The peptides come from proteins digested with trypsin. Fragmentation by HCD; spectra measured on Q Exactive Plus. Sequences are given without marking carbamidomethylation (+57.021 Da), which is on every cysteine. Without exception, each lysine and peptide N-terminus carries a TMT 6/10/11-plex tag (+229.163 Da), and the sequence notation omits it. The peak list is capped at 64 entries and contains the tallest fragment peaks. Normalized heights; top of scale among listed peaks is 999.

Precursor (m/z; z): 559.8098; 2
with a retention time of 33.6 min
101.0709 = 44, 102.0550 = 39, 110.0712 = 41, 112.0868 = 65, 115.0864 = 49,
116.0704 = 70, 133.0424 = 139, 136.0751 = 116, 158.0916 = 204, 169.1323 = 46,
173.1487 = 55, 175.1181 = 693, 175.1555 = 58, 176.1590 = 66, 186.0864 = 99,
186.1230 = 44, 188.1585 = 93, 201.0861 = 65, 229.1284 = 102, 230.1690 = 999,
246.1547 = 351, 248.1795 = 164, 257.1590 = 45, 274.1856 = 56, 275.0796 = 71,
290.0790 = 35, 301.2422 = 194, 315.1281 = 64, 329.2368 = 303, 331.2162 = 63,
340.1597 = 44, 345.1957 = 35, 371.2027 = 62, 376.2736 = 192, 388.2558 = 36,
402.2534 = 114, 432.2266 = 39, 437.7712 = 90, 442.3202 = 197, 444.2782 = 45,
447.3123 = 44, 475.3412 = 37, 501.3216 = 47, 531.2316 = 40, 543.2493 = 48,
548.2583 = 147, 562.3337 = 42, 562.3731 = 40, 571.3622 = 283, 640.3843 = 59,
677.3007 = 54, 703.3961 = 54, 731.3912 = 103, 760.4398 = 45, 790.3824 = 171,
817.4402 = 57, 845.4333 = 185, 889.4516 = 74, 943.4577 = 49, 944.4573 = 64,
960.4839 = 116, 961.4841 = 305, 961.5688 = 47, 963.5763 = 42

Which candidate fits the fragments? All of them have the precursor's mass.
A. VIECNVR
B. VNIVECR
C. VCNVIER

Option A.

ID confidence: 99%
Ion assignments:
  102.0550 imm. E
  112.0868 imm. R-NH3
  133.0424 imm. C(cam)
  158.0916 y1-NH3
  175.1181 y1
  230.1690 intact tag
  257.1590 y2-NH3
  274.1856 y2
  301.2422 a1
  329.2368 b1
  371.2027 y3-NH3
  442.3202 b2
  531.2316 y4-NH3
  548.2583 y4
  571.3622 b3
  677.3007 y5
  703.3961 a4
  731.3912 b4
  790.3824 y6
  817.4402 a5
  845.4333 b5